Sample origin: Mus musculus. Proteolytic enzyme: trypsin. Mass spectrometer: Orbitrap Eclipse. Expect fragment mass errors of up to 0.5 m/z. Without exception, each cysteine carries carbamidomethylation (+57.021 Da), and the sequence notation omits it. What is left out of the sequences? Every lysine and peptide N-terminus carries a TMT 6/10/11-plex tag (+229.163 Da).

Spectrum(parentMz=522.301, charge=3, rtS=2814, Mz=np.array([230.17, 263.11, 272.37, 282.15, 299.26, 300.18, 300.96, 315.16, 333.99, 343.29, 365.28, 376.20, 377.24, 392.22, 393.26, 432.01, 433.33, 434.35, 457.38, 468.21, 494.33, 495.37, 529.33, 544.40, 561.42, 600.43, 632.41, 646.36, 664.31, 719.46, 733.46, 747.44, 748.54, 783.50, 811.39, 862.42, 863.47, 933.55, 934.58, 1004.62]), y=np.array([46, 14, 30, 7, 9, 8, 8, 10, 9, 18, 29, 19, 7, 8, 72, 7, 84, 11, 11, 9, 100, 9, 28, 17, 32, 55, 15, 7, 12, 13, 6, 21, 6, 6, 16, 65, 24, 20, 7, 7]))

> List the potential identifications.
{"LWAFDAAQGK": "99%"}

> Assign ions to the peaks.
343.29 [b1], 376.20 [y1], 377.24 [y1 M+1], 432.01 [b5++], 433.33 [y2], 434.35 [y2 M+1], 529.33 [b2], 544.40 [y3-NH3], 561.42 [y3], 600.43 [b3], 632.41 [y4], 719.46 [a4], 747.44 [b4], 748.54 [b4 M+1], 862.42 [b5], 863.47 [b5 M+1], 933.55 [b6], 934.58 [b6 M+1], 1004.62 [b7]